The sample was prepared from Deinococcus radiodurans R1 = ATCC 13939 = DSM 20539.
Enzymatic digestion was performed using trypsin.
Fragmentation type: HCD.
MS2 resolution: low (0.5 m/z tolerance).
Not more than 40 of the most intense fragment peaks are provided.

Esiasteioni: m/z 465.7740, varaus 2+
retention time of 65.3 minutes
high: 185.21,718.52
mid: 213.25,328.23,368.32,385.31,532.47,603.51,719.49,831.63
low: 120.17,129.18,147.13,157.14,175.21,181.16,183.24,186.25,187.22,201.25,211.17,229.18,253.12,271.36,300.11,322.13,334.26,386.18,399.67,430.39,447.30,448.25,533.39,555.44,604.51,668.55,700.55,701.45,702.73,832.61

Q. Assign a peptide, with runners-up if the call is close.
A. VIDAFPIR
Probability correct: 99%

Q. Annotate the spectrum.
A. 120.17 immonium F, 175.21 y1, 185.21 a2, 213.25 b2, 328.23 b3, 368.32 y3-NH3, 385.31 y3, 386.18 y3 M+1, 532.47 y4, 533.39 y4 M+1, 603.51 y5, 604.51 y5 M+1, 701.45 y6-NH3, 718.52 y6, 719.49 y6 M+1, 831.63 y7, 832.61 y7 M+1

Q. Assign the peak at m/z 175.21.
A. The peak at m/z 175.21 is assigned to y1, which represents the last residue (R), charge 1+.

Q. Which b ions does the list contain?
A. b2 and b3.